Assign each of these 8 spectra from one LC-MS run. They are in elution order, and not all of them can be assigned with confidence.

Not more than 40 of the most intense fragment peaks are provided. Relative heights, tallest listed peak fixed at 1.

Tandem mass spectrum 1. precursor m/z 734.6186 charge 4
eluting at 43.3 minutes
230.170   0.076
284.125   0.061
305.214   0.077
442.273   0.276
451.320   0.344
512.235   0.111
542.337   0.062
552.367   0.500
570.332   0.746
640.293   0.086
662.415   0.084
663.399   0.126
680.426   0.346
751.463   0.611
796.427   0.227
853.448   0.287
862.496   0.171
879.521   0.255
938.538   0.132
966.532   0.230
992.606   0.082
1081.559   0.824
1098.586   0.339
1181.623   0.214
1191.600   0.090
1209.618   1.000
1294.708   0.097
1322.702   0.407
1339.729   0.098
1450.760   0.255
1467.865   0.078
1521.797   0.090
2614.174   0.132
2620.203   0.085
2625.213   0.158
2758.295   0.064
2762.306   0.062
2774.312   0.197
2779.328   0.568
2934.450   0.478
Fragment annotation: 451.320 -> y1 +K[TMTpro], 305.214 -> tag ion
Peptide candidates: {"[TMTpro]-GPGQMTTNADTDGDSYK[TMTpro]DK[TMTpro] with a sodium ion in place of a proton (+21.982 Da); the site is not settled": "40%"}

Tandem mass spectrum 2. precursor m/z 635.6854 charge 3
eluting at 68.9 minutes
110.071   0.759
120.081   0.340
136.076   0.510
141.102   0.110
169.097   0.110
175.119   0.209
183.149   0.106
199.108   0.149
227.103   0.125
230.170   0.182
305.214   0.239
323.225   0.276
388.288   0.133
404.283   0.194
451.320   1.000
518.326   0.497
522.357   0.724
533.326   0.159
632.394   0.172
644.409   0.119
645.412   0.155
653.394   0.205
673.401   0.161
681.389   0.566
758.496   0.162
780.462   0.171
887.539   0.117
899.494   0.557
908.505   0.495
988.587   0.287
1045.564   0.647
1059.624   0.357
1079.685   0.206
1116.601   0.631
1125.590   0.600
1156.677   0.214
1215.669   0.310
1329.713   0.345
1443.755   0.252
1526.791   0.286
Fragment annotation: 175.119 -> y1 +R, 673.401 -> y6, 899.494 -> y8 +PE, 1125.590 -> y10 +PE, 404.283 -> b1 +[TMTpro]-V, 518.326 -> b2 +N, 681.389 -> b3 +Y, 780.462 -> b4 +V, 653.394 -> a3, 136.076 -> imm Y, 305.214 -> tag ion
Peptide candidates: {"[TMTpro]-VNYVPEPENSALLR": "99%"}
Modifications: a TMTpro tag on the N-terminus
Theoretical neutral mass: 1904.0328 Da
Cleavages seen: 7 of 13
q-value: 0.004
Source protein: 26S proteasome non-ATPase regulatory subunit 2 (Psmd2, Q4FZT9)

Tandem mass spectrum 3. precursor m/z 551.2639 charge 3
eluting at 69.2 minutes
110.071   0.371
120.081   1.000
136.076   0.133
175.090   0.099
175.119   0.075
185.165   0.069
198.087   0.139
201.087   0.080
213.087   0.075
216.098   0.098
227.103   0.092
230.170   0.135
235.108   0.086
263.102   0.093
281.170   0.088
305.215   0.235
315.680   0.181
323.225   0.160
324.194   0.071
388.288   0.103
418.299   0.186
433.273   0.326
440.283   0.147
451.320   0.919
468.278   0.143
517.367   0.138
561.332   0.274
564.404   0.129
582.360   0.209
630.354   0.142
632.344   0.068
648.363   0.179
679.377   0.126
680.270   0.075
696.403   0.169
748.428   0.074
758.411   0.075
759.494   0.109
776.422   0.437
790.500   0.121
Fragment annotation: 451.320 -> y1 +K[TMTpro], 582.360 -> y2 +M, 696.403 -> y3 +N, 680.270 -> b7, 679.377 -> y3-NH3, 175.090 -> a2, 198.087 -> int. AGS-H2O, 216.098 -> int. AGS, 120.081 -> imm F, 305.215 -> tag ion
Peptide candidates: {"MAGSAFDFENMK[TMTpro]": "80%"}

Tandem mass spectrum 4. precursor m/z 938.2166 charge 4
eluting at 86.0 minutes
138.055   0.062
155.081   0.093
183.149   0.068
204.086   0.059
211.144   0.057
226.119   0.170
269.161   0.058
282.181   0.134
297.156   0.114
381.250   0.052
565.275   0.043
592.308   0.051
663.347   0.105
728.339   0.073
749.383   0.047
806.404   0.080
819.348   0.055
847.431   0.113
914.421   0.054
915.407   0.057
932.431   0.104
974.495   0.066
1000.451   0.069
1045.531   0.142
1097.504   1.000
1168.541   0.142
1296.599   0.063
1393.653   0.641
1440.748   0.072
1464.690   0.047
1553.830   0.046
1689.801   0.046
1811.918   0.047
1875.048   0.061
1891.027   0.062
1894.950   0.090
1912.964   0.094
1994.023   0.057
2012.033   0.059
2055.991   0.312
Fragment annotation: 565.275 -> y5, 728.339 -> y6 +Y, 1000.451 -> y9 +GSQ, 1097.504 -> y10 +P, 1168.541 -> y11 +A, 1296.599 -> y13 +GA, 1393.653 -> y14 +P, 1464.690 -> y15 +A, 1689.801 -> y18 +GPA, 2055.991 -> y22, 819.348 -> b9, 932.431 -> b10 +I, 914.421 -> b10-H2O, 915.407 -> b10-NH3, 155.081 -> int. GP, 183.149 -> int. IP-CO, 211.144 -> int. IP, 226.119 -> int. AGP, 282.181 -> int. PIA, 297.156 -> int. AGPA, 381.250 -> int. IGIP
Peptide candidates: {"ENSGSSSIGIPIAVPTPSPPTAGPAAPGAAPGSQYGTMTR": "90%"}
Modifications: none
Theoretical neutral mass: 3748.8367 Da
Cleavages seen: 12 of 39
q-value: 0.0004
Source protein: Abl interactor 1 (Abi1, Q9QZM5)

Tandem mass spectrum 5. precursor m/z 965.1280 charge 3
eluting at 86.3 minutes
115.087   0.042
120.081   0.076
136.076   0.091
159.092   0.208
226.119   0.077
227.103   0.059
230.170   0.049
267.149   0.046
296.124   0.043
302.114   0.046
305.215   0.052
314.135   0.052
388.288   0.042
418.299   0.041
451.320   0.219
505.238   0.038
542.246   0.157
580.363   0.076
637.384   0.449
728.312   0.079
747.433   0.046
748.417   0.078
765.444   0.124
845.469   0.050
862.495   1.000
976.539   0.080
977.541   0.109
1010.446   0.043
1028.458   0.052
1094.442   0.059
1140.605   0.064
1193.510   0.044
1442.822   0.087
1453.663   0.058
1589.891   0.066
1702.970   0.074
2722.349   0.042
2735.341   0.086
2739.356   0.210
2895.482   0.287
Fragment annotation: 451.320 -> y1 +K[TMTpro], 580.363 -> y2 +E, 637.384 -> y3 +G, 765.444 -> y4 +Q, 862.495 -> y5 +P, 976.539 -> y6 +N, 728.312 -> b6, 1453.663 -> b13, 747.433 -> y4-H2O, 748.417 -> y4-NH3, 845.469 -> y5-NH3, 267.149 -> a2, 226.119 -> int. PQ, 227.103 -> int. EP, 296.124 -> int. PES-H2O, 302.114 -> int. DW, 314.135 -> int. PES, 542.246 -> int. PESID, 120.081 -> imm F, 136.076 -> imm Y, 159.092 -> imm W, 305.215 -> tag ion
Peptide candidates: {"FFTC[Carbamidomethyl]TAIGEPESIDWYNPQGEK[TMTpro]": "90%"}
Modifications: carbamidomethylation on C4 and a TMTpro tag on K22
Theoretical neutral mass: 2892.3601 Da
Cleavages seen: 8 of 21
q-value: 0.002
Source protein: Neural cell adhesion molecule 2 (Ncam2, Q6RKB3)

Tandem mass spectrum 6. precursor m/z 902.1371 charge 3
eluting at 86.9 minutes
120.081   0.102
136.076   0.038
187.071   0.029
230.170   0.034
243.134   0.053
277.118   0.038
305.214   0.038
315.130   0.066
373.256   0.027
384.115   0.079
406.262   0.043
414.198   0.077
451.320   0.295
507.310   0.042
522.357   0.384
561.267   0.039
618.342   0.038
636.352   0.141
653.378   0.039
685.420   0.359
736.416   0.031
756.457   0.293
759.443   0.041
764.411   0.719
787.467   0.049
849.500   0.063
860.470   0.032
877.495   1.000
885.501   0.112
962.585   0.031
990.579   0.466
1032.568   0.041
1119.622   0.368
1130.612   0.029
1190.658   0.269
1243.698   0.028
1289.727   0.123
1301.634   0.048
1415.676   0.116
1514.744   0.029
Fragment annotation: 451.320 -> y1 +K[TMTpro], 522.357 -> y2 +A, 685.420 -> y3 +Y, 756.457 -> y4 +A, 885.501 -> y5 +E, 1032.568 -> y6 +F, 1301.634 -> y9 +N[Ammonia-loss]GD, 1415.676 -> y10 +N, 1514.744 -> y11 +V, 406.262 -> b1 +[TMTpro]-T, 507.310 -> b2 +T, 636.352 -> b3 +E, 764.411 -> b4 +Q, 877.495 -> b5 +L, 990.579 -> b6 +I, 1119.622 -> b7 +E, 1190.658 -> b8 +A, 1289.727 -> b9 +V, 618.342 -> b3-H2O, 860.470 -> b5-NH3, 736.416 -> a4, 849.500 -> a5, 962.585 -> a6, 243.134 -> int. IE, 277.118 -> int. FE, 384.115 -> int. NN[Ammonia-loss]GD, 414.198 -> int. EAVN, 120.081 -> imm F, 136.076 -> imm Y, 305.214 -> tag ion
Peptide candidates: {"[TMTpro]-TTEQLIEAVNN[Ammonia-loss]GDFEAYAK[TMTpro]": "50%", "[TMTpro]-TTEQLIEAVN[Ammonia-loss]NGDFEAYAK[TMTpro]": "20%"}

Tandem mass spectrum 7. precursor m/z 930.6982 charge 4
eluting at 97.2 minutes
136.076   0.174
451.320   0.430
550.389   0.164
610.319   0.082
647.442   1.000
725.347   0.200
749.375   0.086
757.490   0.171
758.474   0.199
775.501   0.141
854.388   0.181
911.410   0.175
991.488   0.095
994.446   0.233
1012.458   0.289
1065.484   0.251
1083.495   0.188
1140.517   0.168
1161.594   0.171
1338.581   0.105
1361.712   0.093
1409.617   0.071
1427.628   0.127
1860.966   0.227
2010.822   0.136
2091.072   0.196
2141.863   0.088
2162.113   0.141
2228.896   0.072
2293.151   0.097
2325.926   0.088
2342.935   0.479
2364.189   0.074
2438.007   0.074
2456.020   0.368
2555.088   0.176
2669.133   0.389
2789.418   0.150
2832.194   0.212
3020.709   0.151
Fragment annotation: 451.320 -> y1 +K[TMTpro], 550.389 -> y2 +V, 647.442 -> y3 +P, 775.501 -> y4 +Q, 2091.072 -> y15, 2162.113 -> y16 +A, 2293.151 -> y17 +M, 2364.189 -> y18 +A, 610.319 -> b3 +[TMTpro]-SSM, 725.347 -> b4 +D, 854.388 -> b5 +E, 911.410 -> b6 +G, 1012.458 -> b7 +T, 1083.495 -> b8 +A, 1140.517 -> b9 +G, 1427.628 -> b12 +SEA, 2010.822 -> b17, 2141.863 -> b18 +M, 2228.896 -> b19 +S, 2342.935 -> b20 +N, 2456.020 -> b21 +L, 2555.088 -> b22 +V, 2669.133 -> b23 +N, 2832.194 -> b24 +Y, 757.490 -> y4-H2O, 758.474 -> y4-NH3, 994.446 -> b7-H2O, 1065.484 -> b8-H2O, 1338.581 -> b11-H2O, 1409.617 -> b12-H2O, 2325.926 -> b20-NH3, 2438.007 -> b21-H2O, 136.076 -> imm Y
Peptide candidates: {"[TMTpro]-SSMDEGTAGSEAMATEEMSNLVNYIQPVK[TMTpro] with a sodium ion in place of a proton (+21.982 Da); the site is not settled": "90%"}
Source protein: 1-phosphatidylinositol 4,5-bisphosphate phosphodiesterase beta-1 (Plcb1, P10687)

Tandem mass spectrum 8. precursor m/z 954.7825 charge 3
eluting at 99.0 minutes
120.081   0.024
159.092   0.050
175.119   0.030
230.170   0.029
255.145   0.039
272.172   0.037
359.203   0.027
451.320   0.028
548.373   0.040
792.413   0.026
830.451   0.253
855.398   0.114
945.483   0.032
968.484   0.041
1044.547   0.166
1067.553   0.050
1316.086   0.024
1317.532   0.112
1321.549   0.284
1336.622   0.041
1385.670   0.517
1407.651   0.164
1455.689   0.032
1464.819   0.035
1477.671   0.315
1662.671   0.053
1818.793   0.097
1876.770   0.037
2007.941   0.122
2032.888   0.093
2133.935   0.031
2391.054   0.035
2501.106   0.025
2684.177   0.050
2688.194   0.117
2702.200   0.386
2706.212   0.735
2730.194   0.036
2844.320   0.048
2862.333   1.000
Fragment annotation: 175.119 -> y1 +R, 272.172 -> y2 +P, 359.203 -> y3 +S, 830.451 -> y7, 945.483 -> y8 +D, 1044.547 -> y9 +V, 1385.670 -> y12 +PED, 2007.941 -> y17, 2501.106 -> y21, 855.398 -> b5, 968.484 -> b6 +L, 1067.553 -> b7 +V, 1477.671 -> b10 +WSD[Cation:Na], 1818.793 -> b13 +PED, 2032.888 -> b15 +VD, 2133.935 -> b16 +T, 2391.054 -> b18 +WA, 255.145 -> y2-NH3, 2862.333 -> p, 120.081 -> imm F, 159.092 -> imm W
Peptide candidates: {"[TMTpro]-GAFC[Carbamidomethyl]DLVWSDPEDVDTWAISPR plus a sodium ion in place of a proton (+21.982 Da), site not determined": "90%"}
Source protein: Serine/threonine-protein phosphatase 6 catalytic subunit (Ppp6c, Q64620)

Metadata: Organism(s): Rattus norvegicus. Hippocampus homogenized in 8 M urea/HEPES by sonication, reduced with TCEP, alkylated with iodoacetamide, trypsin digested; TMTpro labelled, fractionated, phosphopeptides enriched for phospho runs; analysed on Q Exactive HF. Experimental condition: material: hippocampus; time: young adult (8 weeks old at start); tmt mix: ethanol gavage and water gavage rats; fraction: 21. Proteolysis was carried out with trypsin. Recorded on Q Exactive HF.